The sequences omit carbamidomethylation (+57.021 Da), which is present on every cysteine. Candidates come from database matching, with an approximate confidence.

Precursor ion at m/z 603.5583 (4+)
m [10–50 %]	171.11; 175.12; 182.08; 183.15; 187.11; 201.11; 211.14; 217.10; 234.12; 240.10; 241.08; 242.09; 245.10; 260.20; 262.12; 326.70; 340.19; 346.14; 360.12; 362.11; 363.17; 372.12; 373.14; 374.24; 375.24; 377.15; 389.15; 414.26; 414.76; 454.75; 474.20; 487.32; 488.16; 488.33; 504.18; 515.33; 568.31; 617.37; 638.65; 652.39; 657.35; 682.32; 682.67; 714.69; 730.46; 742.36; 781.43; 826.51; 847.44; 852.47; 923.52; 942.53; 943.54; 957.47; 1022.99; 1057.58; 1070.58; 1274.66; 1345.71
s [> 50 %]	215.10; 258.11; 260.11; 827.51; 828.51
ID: LGVPMGYGGPHAGFFAAEHQLVR [99%]
Formula: C111H163N31O28S | Monoisotopic mass: 2410.2005 Da | Precursor mass error: +1.5 ppm | Intensity explained: 19% | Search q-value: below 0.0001 | From protein: Glycine cleavage system P protein (A0A8R2DPA1) | Residues: 309-331 | Taxon: Bombyx mori | Residues the ladder does not order: L1-G2, G6-Y7, G8-H11, G13-F14, Q20-V22
Matched peaks:
957.47	y18^2+
638.65	y18^3+
175.12	y1
652.39	y5
171.11	b2
1274.66	y11
1022.99	y19^2+
847.44	y16^2+
923.52	y8
852.47	y7
515.33	y4
1070.58	y9
1345.71	y12
326.70	y5^2+
714.69	y20^3+
781.43	y6

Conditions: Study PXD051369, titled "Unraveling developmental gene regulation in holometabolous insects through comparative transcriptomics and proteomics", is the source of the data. Sample: Bombyx mori. Sample details: material: whole animal; time: pupa, day 3 post-pupation; stage: pupa. Peptides were generated by digestion with trypsin. The measurements used Orbitrap Exploris 480 as the mass spectrometer and HCD for fragmentation.